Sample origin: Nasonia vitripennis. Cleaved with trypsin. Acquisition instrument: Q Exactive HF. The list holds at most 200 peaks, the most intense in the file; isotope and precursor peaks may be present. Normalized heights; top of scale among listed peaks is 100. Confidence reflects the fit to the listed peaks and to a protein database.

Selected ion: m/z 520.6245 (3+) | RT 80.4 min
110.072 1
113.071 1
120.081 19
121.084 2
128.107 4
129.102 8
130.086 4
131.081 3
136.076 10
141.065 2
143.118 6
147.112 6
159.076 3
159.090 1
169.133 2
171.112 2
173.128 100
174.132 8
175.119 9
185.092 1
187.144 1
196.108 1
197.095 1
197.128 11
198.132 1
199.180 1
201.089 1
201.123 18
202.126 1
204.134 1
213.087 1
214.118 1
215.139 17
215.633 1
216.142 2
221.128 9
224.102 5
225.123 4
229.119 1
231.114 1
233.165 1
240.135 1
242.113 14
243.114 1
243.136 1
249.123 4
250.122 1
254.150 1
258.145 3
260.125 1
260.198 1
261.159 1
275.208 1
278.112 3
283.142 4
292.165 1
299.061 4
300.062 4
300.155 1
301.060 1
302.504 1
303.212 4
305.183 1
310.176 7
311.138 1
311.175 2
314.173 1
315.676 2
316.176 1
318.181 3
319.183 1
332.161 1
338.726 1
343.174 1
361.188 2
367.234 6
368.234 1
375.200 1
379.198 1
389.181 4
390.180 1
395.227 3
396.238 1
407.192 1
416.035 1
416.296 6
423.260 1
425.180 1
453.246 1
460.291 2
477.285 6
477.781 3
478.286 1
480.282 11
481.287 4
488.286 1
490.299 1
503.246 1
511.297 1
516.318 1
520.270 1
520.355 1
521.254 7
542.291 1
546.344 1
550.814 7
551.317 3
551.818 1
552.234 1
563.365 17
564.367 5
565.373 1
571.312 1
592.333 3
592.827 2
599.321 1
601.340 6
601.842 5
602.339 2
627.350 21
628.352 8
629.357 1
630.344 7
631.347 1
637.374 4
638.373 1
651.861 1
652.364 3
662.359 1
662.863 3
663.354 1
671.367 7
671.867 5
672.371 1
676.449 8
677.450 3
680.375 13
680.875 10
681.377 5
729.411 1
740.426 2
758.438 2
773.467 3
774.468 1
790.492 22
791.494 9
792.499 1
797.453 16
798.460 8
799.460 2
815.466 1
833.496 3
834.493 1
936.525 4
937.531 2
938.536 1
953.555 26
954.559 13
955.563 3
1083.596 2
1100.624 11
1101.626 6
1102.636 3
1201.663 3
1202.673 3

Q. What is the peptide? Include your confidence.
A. SLGTTFYNIFLKR (confidence 99%)

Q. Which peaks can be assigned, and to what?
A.
120.081,imm. F
121.084,imm. F M+1
131.081,GT-CO internal
136.076,imm. Y
141.065,GT-H2O internal
143.118,LG-CO internal
159.076,GT internal
171.112,LG internal
173.128,a2
174.132,a2 M+1
175.119,y1
201.123,b2
202.126,b2 M+1
221.128,TF-CO internal
231.114,TF-H2O internal
233.165,IF-CO internal
240.135,b3-H2O
242.113,GTT-H2O internal
243.114,GTT-H2O internal M+1
249.123,TF internal
258.145,b3
260.125,GTT internal
261.159,IF internal
278.112,YN internal
283.142,FY-CO internal
303.212,y2
311.138,FY internal
338.726,y5++
375.200,NIF internal
407.192,GTTF internal
416.296,y3
425.180,FYN internal
477.285,y7++
488.286,NIFL internal
546.344,y4-NH3
550.814,y8++
551.317,y8++ M+1
551.818,y8++ M+2
563.365,y4
564.367,y4 M+1
565.373,y4 M+2
592.333,y9-H2O++
592.827,y9-NH3++
601.340,y9++
601.842,y9++ M+1
602.339,y9++ M+2
651.861,y10++
671.367,y11-H2O++
671.867,y11-H2O++ M+1
672.371,y11-H2O++ M+2
676.449,y5
677.450,y5 M+1
680.375,y11++
680.875,y11++ M+1
681.377,y11++ M+2
773.467,y6-NH3
774.468,y6-NH3 M+1
790.492,y6
791.494,y6 M+1
792.499,y6 M+2
936.525,y7-NH3
937.531,y7-NH3 M+1
938.536,y7-NH3 M+2
953.555,y7
954.559,y7 M+1
955.563,y7 M+2
1083.596,y8-NH3
1100.624,y8
1101.626,y8 M+1
1102.636,y8 M+2
1201.663,y9
1202.673,y9 M+1

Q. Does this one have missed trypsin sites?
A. 1 altogether: after K12.

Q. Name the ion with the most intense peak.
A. Ion a2 is the peak at m/z 173.128: the first 2 residues (SL), charge 1+, minus CO.

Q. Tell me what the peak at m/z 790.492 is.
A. What appears at m/z 790.492 is y6, namely the last 6 residues (NIFLKR), charge 1+.

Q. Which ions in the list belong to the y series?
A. y1, y2, y3, y4, y5, y6, y7, y8, y9, y10 and y11.